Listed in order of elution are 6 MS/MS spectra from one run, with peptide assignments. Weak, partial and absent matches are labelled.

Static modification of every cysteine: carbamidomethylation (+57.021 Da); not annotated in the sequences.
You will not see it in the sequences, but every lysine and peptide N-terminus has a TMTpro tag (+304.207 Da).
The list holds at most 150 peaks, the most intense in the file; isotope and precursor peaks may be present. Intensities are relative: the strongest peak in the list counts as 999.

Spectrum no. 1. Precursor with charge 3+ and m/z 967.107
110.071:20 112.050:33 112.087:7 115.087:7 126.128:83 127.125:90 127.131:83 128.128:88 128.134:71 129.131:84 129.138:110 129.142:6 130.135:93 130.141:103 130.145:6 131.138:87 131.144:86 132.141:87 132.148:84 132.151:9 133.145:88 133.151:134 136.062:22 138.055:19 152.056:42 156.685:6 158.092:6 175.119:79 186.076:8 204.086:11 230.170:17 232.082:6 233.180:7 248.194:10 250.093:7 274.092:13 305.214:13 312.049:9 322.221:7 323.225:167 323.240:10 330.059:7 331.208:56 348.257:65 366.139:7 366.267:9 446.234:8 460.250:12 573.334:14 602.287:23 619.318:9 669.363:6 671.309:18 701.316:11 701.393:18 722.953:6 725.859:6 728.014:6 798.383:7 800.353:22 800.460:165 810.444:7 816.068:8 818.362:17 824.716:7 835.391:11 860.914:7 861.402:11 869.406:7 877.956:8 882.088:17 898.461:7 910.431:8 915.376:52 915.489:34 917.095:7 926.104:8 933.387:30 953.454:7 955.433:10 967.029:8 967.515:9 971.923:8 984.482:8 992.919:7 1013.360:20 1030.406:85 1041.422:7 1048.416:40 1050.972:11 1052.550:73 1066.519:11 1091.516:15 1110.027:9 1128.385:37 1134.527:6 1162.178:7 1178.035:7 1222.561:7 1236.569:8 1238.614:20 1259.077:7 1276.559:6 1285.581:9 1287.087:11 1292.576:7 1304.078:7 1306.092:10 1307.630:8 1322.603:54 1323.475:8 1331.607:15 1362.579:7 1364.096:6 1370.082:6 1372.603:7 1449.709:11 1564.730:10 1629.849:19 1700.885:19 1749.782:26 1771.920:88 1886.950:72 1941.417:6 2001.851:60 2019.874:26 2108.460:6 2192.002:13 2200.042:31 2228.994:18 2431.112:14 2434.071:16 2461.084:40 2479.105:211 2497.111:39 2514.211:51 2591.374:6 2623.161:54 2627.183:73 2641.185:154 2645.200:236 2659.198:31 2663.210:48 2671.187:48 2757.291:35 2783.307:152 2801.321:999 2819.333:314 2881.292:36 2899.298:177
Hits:
- TGESARSEDDAAS[Phospho]GEHDVQIEGVR [85%]
Mods: phosphorylation on S13 | Source protein: Synaptic vesicle 2-related protein (Svop, Q9Z2I7) | Order not shown by the fragments: T1-S13, G14-E15, G22-V23
Identified fragments: 2899.298 parent, 800.460 y7, 133.151 tag reporter, 129.138 tag reporter, 130.141 tag reporter, 130.135 tag reporter, 127.125 tag reporter, 133.145 tag reporter, 128.128 tag reporter, 132.141 tag reporter, 131.138 tag reporter, 131.144 tag reporter, 132.148 tag reporter, 129.131 tag reporter, 126.128 tag reporter, 127.131 tag reporter, 175.119 y1, 1052.550 y9, 128.134 tag reporter, 2001.851 b17-H3PO4, 331.208 y3, 915.376 b15-H2O^2, 915.489 y8, 1749.782 b15-H3PO4, 110.071 Imm-H, 1238.614 y11, 2228.994 b19-H3PO4, 701.393 y6, 573.334 y5, 305.214 tag ion, 460.250 y4, 1449.709 y14-H3PO4, 1050.972 b18-H3PO4^2, 1564.730 y15-H3PO4, 132.151 tag reporter, 1307.630 y12-H3PO4, 898.461 y8-NH3, 112.087 Imm-R-NH3, 992.919 b16^2, 1041.422 b17-H2O^2, 158.092 y1-NH3, 130.145 tag reporter, 129.142 tag reporter

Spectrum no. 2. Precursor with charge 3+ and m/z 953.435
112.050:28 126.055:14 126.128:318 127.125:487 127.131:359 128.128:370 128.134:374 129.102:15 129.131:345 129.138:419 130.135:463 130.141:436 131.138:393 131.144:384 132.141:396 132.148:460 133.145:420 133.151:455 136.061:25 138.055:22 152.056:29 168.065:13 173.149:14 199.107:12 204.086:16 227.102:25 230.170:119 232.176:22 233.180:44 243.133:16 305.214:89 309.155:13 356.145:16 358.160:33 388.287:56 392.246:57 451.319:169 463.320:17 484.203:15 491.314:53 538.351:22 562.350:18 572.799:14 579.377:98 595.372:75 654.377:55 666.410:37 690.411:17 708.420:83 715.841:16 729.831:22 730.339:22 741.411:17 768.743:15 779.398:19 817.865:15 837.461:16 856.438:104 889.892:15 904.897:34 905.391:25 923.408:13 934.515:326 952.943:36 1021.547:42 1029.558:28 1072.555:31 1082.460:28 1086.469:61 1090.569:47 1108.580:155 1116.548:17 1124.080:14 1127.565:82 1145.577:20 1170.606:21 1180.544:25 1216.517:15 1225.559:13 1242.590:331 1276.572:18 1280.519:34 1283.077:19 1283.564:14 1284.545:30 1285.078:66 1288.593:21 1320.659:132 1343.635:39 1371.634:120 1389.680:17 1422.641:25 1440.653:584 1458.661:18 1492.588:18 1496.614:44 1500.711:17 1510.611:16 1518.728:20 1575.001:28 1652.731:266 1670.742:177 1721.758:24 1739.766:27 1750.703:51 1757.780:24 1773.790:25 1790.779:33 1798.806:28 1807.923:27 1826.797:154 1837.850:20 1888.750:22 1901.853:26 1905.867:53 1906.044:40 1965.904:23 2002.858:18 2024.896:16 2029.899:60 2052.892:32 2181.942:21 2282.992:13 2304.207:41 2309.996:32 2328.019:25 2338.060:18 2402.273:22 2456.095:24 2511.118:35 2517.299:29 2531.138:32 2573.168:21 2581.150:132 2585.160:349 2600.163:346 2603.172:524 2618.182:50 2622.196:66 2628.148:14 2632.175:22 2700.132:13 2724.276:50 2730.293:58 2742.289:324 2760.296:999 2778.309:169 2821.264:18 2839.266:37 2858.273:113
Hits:
- SVYSDRDDES[Phospho]PDSSPEEQK [95%]
Mods: phosphorylation on S10 | Order not shown by the fragments: R6-D7, P11-D12
Identified fragments: 1440.653 b10-H3PO4, 127.125 tag reporter, 130.135 tag reporter, 132.148 tag reporter, 133.151 tag reporter, 130.141 tag reporter, 133.145 tag reporter, 129.138 tag reporter, 132.141 tag reporter, 131.138 tag reporter, 131.144 tag reporter, 128.134 tag reporter, 128.128 tag reporter, 127.131 tag reporter, 129.131 tag reporter, 1242.590 b8, 934.515 y5, 126.128 tag reporter, 1652.731 b12-H3PO4, 451.319 y1, 1108.580 y7, 1826.797 b14-H3PO4, 1320.659 y9, 1371.634 b9, 2858.273 parent, 856.438 b5, 579.377 y2, 305.214 tag ion, 708.420 y3, 1127.565 b7, 392.246 b1, 654.377 b3, 491.314 b2, 1750.703 b12, 1090.569 y7-H2O, 1021.547 y6, 1343.635 a9, 2052.892 b16-H3PO4, 2309.996 b18-H3PO4, 1739.766 b13-H3PO4, 2181.942 b17-H3PO4, 1518.728 y11-H3PO4, 562.350 y2-NH3, 2002.858 y14, 690.411 y3-H2O, 1389.680 y10-H3PO4, 463.320 a2, 741.411 b4, 837.461 y4, 356.145 internal-PEE, 484.203 internal-PEEQ, 1225.559 b8-NH3

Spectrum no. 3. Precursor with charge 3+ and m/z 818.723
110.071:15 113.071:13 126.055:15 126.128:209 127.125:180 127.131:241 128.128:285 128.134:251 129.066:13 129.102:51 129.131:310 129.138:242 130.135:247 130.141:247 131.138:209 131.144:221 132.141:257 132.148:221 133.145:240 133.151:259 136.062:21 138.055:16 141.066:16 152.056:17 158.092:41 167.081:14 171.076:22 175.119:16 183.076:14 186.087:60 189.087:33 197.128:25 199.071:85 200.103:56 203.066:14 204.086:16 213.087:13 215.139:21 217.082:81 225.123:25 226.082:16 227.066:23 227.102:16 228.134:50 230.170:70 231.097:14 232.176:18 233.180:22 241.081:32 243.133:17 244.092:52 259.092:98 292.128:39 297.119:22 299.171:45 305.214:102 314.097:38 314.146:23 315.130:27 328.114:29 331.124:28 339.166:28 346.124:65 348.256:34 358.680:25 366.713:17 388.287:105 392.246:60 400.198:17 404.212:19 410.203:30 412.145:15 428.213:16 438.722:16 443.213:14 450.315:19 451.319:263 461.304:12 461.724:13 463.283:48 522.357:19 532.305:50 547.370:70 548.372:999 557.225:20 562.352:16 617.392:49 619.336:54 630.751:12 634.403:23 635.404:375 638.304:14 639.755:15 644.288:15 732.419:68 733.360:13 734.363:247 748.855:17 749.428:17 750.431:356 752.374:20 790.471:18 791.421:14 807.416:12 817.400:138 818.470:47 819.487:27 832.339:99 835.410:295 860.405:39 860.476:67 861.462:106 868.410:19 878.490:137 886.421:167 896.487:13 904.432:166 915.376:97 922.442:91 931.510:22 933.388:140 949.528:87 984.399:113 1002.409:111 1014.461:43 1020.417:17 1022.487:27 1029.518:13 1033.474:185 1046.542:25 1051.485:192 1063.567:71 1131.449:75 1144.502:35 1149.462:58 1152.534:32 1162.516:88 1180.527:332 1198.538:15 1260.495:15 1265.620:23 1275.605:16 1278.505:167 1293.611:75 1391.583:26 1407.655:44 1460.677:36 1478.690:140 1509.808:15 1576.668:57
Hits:
- SAS[Phospho]SDTSEELNAQDSPK [70%]
- SASS[Phospho]DTSEELNAQDSPK [25%]
Positional isomers that this scan does not fully resolve.
Source protein: Na(+)/H(+) exchange regulatory cofactor NHE-RF1 (Nherf1, Q9JJ19)
Identified fragments (top candidate): 548.372 y2, 635.404 y3, 750.431 y4, 1180.527 b9-H3PO4, 129.131 tag reporter, 835.410 b6-H3PO4, 128.128 tag reporter, 451.319 y1, 133.151 tag reporter, 132.141 tag reporter, 128.134 tag reporter, 130.141 tag reporter, 130.135 tag reporter, 734.363 b5-H3PO4, 129.138 tag reporter, 127.131 tag reporter, 133.145 tag reporter, 132.148 tag reporter, 131.144 tag reporter, 131.138 tag reporter, 126.128 tag reporter, 1051.485 b8-H3PO4, 127.125 tag reporter, 1278.505 b9, 904.432 y14-NH3^2, 1478.690 b12-H3PO4, 933.388 b6, 878.490 y5, 1002.409 b7-H2O, 861.462 y5-NH3, 305.214 tag ion, 832.339 b5, 259.092 internal-EE, 915.376 b6-H2O, 922.442 b7-H3PO4, 949.528 y6, 199.071 internal-DT-H2O, 217.082 internal-DT, 1131.449 b8-H2O, 1293.611 b10-H3PO4, 1063.567 y7, 732.419 y4-H2O, 860.476 y5-H2O, 346.124 internal-SEE, 186.087 internal-NA, 392.246 b1, 1149.462 b8, 1576.668 b12, 200.103 internal-AQ, 619.336 b4-H3PO4, 244.092 internal-QD, 532.305 b3-H3PO4, 228.134 internal-LN, 617.392 y3-H2O, 463.283 b2, 299.171 internal-LNA, 1407.655 b11-H3PO4, 158.092 internal-NA-CO, 189.087 internal-TS, 241.081 internal-EE-H2O, 328.114 internal-SEE-H2O, 331.124 internal-QDS, 315.130 internal-AQD, 1391.583 b10, 225.123 internal-EL-H2O, 1046.542 y7-NH3, 314.146 internal-NAQ, 931.510 y6-H2O, 171.076 internal-TS-H2O, 215.139 internal-EL-CO, 1020.417 b7, 243.133 internal-EL, 366.713 y4-H2O^2, 428.213 internal-ELNA, 1260.495 b9-H2O, 203.066 internal-SD, 231.097 internal-EE-CO

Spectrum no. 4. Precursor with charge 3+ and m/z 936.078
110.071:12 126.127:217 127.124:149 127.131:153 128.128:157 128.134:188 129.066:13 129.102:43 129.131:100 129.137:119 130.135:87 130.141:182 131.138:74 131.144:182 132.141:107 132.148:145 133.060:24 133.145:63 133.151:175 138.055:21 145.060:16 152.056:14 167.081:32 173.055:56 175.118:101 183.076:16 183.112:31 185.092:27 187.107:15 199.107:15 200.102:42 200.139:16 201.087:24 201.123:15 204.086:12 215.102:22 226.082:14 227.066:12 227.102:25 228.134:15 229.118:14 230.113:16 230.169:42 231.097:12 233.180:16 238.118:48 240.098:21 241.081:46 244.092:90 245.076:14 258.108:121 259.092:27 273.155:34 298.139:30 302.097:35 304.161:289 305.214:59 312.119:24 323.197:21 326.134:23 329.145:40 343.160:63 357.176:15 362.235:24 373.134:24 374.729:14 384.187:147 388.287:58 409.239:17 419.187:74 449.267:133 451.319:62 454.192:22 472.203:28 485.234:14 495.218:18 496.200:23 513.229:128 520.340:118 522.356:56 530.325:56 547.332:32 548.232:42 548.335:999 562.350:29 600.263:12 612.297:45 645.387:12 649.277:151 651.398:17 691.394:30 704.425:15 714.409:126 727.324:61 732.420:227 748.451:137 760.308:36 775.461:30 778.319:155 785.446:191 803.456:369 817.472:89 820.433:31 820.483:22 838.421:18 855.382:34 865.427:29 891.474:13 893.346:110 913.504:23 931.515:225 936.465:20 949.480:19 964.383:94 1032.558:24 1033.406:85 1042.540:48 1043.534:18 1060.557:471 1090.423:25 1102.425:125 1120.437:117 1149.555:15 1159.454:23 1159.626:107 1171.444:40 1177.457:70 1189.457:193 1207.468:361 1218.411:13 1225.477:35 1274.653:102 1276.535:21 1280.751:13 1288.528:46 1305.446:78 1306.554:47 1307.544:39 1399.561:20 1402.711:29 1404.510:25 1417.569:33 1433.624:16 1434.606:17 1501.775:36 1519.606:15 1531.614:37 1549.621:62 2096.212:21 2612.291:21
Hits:
- GSVPSAQEVDQVSSS[Phospho]ADETEDER [95%]
Mods: phosphorylation on S15 | Order not shown by the fragments: S14-S15
Identified fragments: 548.335 b3, 1060.557 b8, 803.456 b6, 1207.468 y11-H3PO4, 304.161 y2, 732.420 b5, 931.515 b7, 126.127 tag reporter, 785.446 b6-H2O, 128.134 tag reporter, 130.141 tag reporter, 131.144 tag reporter, 133.151 tag reporter, 128.128 tag reporter, 778.319 y6, 127.131 tag reporter, 649.277 y5, 127.124 tag reporter, 384.187 internal-PSAQ, 132.148 tag reporter, 449.267 b2, 513.229 internal-PSAQE, 714.409 b5-H2O, 258.108 internal-QE, 129.137 tag reporter, 520.340 a3, 1120.437 y10-H3PO4, 893.346 y7, 1159.626 b9, 132.141 tag reporter, 1274.653 b10, 175.118 y1, 129.131 tag reporter, 964.383 y8, 244.092 internal-DQ, 130.135 tag reporter, 1033.406 y9-H3PO4, 1305.446 y11, 419.187 y3, 131.138 tag reporter, 133.145 tag reporter, 343.160 internal-VDQ, 1549.621 y14-H3PO4, 305.214 tag ion, 530.325 b3-H2O, 1042.540 b8-H2O, 612.297 internal-PSAQEV, 548.232 y4, 200.102 internal-AQ, 329.145 internal-AQE, 760.308 y6-H2O, 1501.775 b12, 167.081 internal-PS-H2O, 775.461 a6, 1402.711 b11, 472.203 internal-QEVD, 185.092 internal-PS, 1404.510 y12, 1032.558 a8, 362.235 b1, 913.504 b7-H2O, 215.102 internal-VD, 240.098 internal-QE-H2O, 1043.534 b8-H2O+i, 1434.606 y13-H3PO4, 230.113 internal-QE-CO, 200.139 internal-QV-CO, 228.134 internal-QV, 187.107 internal-SV, 201.123 internal-EV-CO, 704.425 a5, 357.176 internal-QEV, 229.118 internal-EV, 245.076 internal-DE, 1218.411 y10, 645.387 b4, 227.066 internal-DE-H2O, 231.097 internal-ET

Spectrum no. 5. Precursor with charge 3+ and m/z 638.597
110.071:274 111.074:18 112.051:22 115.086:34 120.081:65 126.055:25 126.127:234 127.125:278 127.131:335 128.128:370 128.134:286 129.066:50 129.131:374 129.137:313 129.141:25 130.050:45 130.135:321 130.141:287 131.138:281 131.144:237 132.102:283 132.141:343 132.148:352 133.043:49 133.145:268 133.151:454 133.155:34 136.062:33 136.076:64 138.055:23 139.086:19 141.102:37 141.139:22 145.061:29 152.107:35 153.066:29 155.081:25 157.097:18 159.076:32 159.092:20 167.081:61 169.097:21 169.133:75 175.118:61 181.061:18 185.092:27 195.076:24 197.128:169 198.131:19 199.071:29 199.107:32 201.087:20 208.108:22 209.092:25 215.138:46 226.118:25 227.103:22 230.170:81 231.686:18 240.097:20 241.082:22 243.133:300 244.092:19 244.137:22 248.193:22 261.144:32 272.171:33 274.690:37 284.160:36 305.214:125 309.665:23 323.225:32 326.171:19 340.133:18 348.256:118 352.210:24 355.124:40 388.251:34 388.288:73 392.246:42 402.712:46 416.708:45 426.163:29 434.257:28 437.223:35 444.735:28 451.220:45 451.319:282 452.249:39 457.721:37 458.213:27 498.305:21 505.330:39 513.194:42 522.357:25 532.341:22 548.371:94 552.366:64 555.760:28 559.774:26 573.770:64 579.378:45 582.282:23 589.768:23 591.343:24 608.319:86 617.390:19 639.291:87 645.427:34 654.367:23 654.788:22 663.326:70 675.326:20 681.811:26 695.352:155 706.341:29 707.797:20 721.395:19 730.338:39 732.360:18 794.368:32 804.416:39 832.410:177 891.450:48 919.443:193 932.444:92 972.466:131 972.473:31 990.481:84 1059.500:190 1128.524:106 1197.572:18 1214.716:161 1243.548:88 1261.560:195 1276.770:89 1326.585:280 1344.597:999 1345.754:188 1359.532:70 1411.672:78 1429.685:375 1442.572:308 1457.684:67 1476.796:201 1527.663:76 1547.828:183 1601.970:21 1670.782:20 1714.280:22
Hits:
- SSESHSAS[Phospho]SDT[Phospho]IEL [65%]
- SSESHSASS[Phospho]DT[Phospho]IEL [25%]
- SSESHS[Phospho]ASSDT[Phospho]IEL [5%]
Positional isomers that this scan does not fully resolve.
Source protein: Proline-rich transmembrane protein 3 (Prrt3, D3ZWQ0)
Identified fragments (top candidate): 133.151 tag reporter, 129.131 tag reporter, 128.128 tag reporter, 132.148 tag reporter, 132.141 tag reporter, 127.131 tag reporter, 130.135 tag reporter, 129.137 tag reporter, 1442.572 b11-H3PO4, 243.133 y2-H2O, 130.141 tag reporter, 128.134 tag reporter, 131.138 tag reporter, 127.125 tag reporter, 110.071 Imm-H, 133.145 tag reporter, 131.144 tag reporter, 126.127 tag reporter, 1261.560 b10-H3PO4, 919.443 b6, 1059.500 b8-H3PO4, 832.410 b5, 695.352 b4, 305.214 tag ion, 608.319 b3, 990.481 b7, 1359.532 b10, 573.770 b9-H3PO4^2, 891.450 a6, 451.220 b6-H2O^2, 416.708 b5^2, 392.246 b1, 804.416 a5, 133.155 tag reporter, 261.144 y2, 972.473 b7-H2O, 129.141 tag reporter, 244.137 y2-H2O+i, 111.074 Imm-H+i

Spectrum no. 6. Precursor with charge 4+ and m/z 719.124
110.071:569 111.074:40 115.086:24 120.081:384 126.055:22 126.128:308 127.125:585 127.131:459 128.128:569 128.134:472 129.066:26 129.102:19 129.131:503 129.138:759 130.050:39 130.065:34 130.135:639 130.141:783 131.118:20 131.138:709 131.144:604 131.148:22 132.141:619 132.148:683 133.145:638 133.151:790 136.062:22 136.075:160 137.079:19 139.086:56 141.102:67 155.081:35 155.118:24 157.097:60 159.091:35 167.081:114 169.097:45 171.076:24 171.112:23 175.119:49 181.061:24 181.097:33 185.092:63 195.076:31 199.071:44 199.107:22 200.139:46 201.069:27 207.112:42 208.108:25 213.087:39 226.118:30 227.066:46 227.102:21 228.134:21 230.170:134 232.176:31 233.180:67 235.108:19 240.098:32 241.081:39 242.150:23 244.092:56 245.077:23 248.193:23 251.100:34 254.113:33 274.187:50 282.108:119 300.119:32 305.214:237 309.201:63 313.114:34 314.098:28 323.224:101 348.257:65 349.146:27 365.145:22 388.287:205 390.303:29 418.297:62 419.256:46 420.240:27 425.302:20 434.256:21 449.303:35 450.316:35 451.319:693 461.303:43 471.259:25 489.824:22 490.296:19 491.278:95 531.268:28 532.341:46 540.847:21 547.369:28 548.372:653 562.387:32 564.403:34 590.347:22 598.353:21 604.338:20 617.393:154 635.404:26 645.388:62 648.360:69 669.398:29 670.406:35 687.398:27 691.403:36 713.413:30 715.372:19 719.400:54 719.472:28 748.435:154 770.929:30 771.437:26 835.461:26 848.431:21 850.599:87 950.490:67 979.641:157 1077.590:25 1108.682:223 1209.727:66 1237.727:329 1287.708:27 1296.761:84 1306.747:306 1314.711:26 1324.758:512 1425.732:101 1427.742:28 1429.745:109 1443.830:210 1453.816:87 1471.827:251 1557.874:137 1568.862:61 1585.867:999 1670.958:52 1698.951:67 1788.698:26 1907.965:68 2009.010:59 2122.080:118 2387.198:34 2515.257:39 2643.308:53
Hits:
- LKEEESFNIQNSMS[Phospho]PK [90%]
Mods: phosphorylation on S14 | Source protein: Chondroitin sulfate proteoglycan 5 (Cspg5, Q9ERQ6) | Order not shown by the fragments: Q10-M13
Identified fragments: 1585.867 b8, 133.151 tag reporter, 130.141 tag reporter, 129.138 tag reporter, 131.138 tag reporter, 451.319 y1, 132.148 tag reporter, 548.372 y2, 130.135 tag reporter, 133.145 tag reporter, 132.141 tag reporter, 131.144 tag reporter, 127.125 tag reporter, 128.128 tag reporter, 1324.758 b6, 129.131 tag reporter, 128.134 tag reporter, 127.131 tag reporter, 120.081 Imm-F, 1237.727 b5, 126.128 tag reporter, 1306.747 b6-H2O, 1471.827 b7, 305.214 tag ion, 1108.682 b4, 1443.830 a7, 979.641 b3, 617.393 y3-H3PO4, 748.435 y4-H3PO4, 1557.874 a8, 850.599 b2, 1453.816 b7-H2O, 1296.761 a6, 1698.951 b9, 1209.727 a5, 309.201 y3-H3PO4^2, 418.297 b1, 1670.958 a9, 200.139 internal-NI-CO, 207.112 internal-SF-CO, 390.303 a1, 835.461 y5-H3PO4, 242.150 internal-IQ, 131.148 tag reporter, 228.134 internal-NI, 715.372 y3, 235.108 internal-SF

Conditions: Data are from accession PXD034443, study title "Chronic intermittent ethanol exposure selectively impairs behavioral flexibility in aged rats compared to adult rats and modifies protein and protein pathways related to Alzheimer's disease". The origin of the sample is Rattus norvegicus. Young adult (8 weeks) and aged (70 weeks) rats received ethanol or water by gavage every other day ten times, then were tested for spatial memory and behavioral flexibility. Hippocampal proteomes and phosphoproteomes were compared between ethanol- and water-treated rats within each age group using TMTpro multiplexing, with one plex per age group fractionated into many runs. Recorded for this sample: material: hippocampus; time: aged (70 weeks old at start); extract: phosphopeptide enrichment; tmt mix: ethanol gavage and water gavage rats; fraction: 11. The digestion used trypsin. Mass spectrometer used: Q Exactive HF.